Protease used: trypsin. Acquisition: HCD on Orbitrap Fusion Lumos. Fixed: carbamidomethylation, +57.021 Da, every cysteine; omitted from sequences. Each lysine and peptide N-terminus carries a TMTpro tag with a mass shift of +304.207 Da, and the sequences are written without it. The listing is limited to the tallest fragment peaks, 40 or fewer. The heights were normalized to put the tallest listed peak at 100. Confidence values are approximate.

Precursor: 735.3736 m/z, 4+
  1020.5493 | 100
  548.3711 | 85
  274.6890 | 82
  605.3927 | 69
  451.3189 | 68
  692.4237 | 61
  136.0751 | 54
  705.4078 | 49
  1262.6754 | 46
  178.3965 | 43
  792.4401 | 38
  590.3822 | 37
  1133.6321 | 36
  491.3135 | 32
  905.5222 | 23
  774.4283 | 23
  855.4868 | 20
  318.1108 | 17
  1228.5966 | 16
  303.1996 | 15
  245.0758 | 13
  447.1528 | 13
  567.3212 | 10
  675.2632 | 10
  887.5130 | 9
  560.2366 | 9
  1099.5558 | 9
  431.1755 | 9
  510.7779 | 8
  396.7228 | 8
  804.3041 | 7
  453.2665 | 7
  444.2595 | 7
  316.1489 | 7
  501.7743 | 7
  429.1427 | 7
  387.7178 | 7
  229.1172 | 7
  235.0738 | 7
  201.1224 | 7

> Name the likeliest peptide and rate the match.
SVVDSLDIESM(ox)TIEDEYSGPK, probability 99%

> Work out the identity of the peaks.
136.0751 -> imm. Y | 201.1224 -> internal SL | 229.1172 -> internal LD | 235.0738 -> internal SM(ox) | 245.0758 -> internal ED | 274.6890 -> y2(2+) | 303.1996 -> y3(2+) | 316.1489 -> internal DSL | 431.1755 -> internal DSLD | 451.3189 -> y1 | 491.3135 -> b2 | 548.3711 -> y2 | 590.3822 -> b3 | 605.3927 -> y3 | 692.4237 -> y4 | 705.4078 -> b4 | 774.4283 -> b5-H2O | 792.4401 -> b5 | 855.4868 -> y5 | 887.5130 -> b6-H2O | 905.5222 -> b6 | 1020.5493 -> b7 | 1099.5558 -> y7 | 1133.6321 -> b8 | 1228.5966 -> y8 | 1262.6754 -> b9